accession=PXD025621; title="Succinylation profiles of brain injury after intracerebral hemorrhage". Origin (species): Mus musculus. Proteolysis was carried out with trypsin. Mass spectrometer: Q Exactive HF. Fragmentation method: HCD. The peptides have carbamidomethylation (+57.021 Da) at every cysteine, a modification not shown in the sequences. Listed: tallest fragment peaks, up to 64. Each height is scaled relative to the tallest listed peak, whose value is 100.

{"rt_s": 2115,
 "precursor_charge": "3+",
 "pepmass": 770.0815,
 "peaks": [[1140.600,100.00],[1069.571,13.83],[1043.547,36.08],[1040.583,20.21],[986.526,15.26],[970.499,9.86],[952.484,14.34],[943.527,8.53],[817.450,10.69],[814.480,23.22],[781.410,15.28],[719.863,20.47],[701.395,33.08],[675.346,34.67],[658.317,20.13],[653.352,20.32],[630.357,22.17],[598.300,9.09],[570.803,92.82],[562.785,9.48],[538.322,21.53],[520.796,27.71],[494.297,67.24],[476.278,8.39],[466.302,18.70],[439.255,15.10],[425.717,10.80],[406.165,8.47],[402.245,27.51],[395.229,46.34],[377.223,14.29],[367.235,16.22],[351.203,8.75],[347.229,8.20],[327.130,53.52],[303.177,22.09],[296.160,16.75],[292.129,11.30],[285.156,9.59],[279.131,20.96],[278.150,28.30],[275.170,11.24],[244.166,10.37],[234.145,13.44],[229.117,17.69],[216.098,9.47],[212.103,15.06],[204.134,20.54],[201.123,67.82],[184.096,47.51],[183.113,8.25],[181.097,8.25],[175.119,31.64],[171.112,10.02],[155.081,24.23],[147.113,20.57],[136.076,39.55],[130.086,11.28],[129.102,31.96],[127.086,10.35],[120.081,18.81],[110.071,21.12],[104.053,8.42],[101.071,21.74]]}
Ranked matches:
1) VGINYQPPTVVPGGDLAK[Succinyl]VQR [firm]
Modifications: succinylation on K18
Mass error: +0.2 ppm
Intensity explained: 58%
Cleavages seen: 12 of 20
Observed mass: 2307.223 Da
Stretches of unproven order: V1-Q6, P7-T9, G14-D15
Peak identities: y10 = 1140.600 | y10^2 = 570.803 | PPTVV internal = 494.297 | PGGD internal = 327.130 | PPTV internal = 395.229 | imm(Y) = 136.076 | y9 = 1043.547 | b6 = 675.346 | y5 = 701.395 | a2 = 129.102 | y1 = 175.119 | PPT-H2O internal = 278.150 | y3 = 402.245 | y6 = 814.480 | y4 = 630.357 | y2 = 303.177 | imm(Q) = 101.071 | b6-NH3 = 658.317 | PPT internal = 296.160 | y8 = 986.526 | PGG internal = 212.103 | b9-H2O = 952.484 | b10 = 1069.571 | y15^2 = 817.450 | b9 = 970.499 | GIN internal = 285.156 | y5^2 = 351.203